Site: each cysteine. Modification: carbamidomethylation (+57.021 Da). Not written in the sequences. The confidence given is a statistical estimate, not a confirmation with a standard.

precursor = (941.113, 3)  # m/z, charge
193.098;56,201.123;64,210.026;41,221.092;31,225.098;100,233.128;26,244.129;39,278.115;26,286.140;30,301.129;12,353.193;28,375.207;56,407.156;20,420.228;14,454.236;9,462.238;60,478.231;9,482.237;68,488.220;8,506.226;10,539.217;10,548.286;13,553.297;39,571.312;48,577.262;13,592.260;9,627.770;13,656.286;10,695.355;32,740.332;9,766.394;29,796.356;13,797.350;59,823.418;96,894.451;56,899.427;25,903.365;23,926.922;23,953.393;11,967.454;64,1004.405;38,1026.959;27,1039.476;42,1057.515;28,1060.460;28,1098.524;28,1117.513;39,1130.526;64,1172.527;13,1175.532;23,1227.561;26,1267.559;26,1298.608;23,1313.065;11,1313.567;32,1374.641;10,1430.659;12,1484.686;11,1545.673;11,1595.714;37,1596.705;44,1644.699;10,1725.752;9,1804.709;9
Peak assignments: y3 at 375.207, y4 at 462.238, y5 at 577.262, y6 at 740.332, y7 at 797.350, y9 at 967.454, y10 at 1130.526, y11 at 1267.559, y12 at 1430.659, y13 at 1545.673, y20++ at 1175.532, b5 at 571.312, y19-NH3++ at 1117.513, b4-H2O at 454.236, b5-H2O at 553.297, b12-NH3 at 1374.641, a2 at 201.123
Top candidate: DLDKVQATYNKDYHYAVGYDSPMK 0.99
Chemical formula: C126H185N31O41S; Theoretical neutral mass: 2820.3065 Da; Bonds covered: 12 of 23; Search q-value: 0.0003; Neutral mass: 2820.317 Da; Residues the ladder does not order: D1-K4, Q6-K11, A16-V17, P22-K24

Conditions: Sample from Salmo salar. Recorded for this sample: material: blood plasma. Proteins were proteolysed with trypsin. The mass spectrometer used for acquisition was Q Exactive.